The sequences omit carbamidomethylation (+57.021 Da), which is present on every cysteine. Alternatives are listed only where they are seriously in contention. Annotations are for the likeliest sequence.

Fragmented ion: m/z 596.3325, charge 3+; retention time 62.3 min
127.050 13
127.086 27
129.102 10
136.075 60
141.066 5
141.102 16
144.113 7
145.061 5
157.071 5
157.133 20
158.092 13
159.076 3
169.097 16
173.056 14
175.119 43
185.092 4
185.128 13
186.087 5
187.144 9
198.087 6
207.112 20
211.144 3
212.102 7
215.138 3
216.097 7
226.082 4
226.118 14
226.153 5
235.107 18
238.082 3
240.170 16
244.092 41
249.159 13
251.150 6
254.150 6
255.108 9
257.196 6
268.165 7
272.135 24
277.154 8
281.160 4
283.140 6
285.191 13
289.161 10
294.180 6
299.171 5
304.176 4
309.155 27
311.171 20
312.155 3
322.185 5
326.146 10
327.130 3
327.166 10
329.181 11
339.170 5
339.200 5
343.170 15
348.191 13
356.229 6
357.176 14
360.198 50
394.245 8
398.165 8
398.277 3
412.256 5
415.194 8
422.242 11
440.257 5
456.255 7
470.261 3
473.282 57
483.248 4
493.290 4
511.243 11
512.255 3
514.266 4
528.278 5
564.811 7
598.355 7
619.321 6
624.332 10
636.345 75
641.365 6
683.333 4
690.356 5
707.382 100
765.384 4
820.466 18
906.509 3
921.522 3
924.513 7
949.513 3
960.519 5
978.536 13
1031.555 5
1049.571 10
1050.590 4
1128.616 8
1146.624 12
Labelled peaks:
ion	m/z
y1	175.119
y2	289.161
y3	360.198
y4	473.282
y5	636.345
y6	707.382
y7	820.466
y9	978.536
y10	1049.571
y11	1146.624
b2	173.056
b3	244.092
b4	357.176
b5	528.278
b6	641.365
y1-NH3	158.092
y2-NH3	272.135
y3-NH3	343.170
y4-NH3	456.255
y5-NH3	619.321
y6-NH3	690.356
y9-H2O	960.519
y10-H2O	1031.555
y11-H2O	1128.616
y11-H2O(2+)	564.811
b3-H2O	226.082
b6-NH3	624.332
b10-H2O	949.513
a2	145.061
a3	216.097
a4	329.181
int GT-H2O	141.066
int PA-CO	141.102
int AI-CO	157.133
int GT	159.076
int PA	169.097
int AI	185.128
int AN	186.087
int TI-CO	187.144
int AY-CO	207.112
int LP	211.144
int TI	215.138
int PAG	226.118
int AY	235.107
int YL-CO	249.159
int IK[Carbamyl]-CO	257.196
int YL	277.154
int IK[Carbamyl]	285.191
int LAN	299.171
int PAGT	327.166
int LPAG	339.200
int IAY	348.191
int AIK[Carbamyl]	356.229
int IK[Carbamyl]L	398.277
imm(Y)	136.075
Potential peptides:
1. GDAIK[Carbamyl]LPAGTIAYLANR | 0.90
Mods: carbamylation on K5 | Theoretical neutral mass: 1785.9737 Da | Matched intensity: 73% | Residues the ladder does not order: G1-D2, G9-T10

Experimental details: The proteins underwent trypsin digestion. MS2 fragmentation method: HCD.